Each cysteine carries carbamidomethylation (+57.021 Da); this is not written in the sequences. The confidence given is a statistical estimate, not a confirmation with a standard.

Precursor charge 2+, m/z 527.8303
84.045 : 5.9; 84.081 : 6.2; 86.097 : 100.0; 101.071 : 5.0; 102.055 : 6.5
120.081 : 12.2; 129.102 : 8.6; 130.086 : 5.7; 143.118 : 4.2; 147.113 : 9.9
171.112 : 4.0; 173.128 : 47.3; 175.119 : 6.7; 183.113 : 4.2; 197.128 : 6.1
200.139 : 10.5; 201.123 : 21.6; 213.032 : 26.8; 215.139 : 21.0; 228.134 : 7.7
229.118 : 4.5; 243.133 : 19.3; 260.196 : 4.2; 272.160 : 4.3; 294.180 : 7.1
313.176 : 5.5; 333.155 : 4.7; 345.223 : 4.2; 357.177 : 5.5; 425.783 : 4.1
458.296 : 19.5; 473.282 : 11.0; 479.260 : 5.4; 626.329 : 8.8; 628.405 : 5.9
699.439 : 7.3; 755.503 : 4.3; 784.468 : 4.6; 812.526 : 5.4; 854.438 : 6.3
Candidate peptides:
1. LELAAVPTIK (confidence 0.99)
Mass error: +2.5 ppm; Cleavages seen: 6 of 9; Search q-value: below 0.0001; Observed mass: 1053.646 Da; Residues the ladder does not order: L1-E2, A5-V6, P7-T8
Fragment annotation:
- imm. E-H2O, 84.045
- imm. K-NH3, 84.081
- imm. L/I, 86.097
- imm. E, 102.055
- y1-H2O, 129.102
- y1-NH3, 130.086
- internal AV-CO, 143.118
- y1, 147.113
- internal AV, 171.112
- internal VP, 197.128
- a2, 215.139
- b2, 243.133
- y2, 260.196
- y4, 458.296
- y6, 628.405
- y7, 699.439
- y8, 812.526

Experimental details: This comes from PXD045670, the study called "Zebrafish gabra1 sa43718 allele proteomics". This one is from Danio rerio. Conditions of this sample: material: whole brain homogenate. The proteins underwent trypsin digestion. What were the spectra measured on? Q Exactive.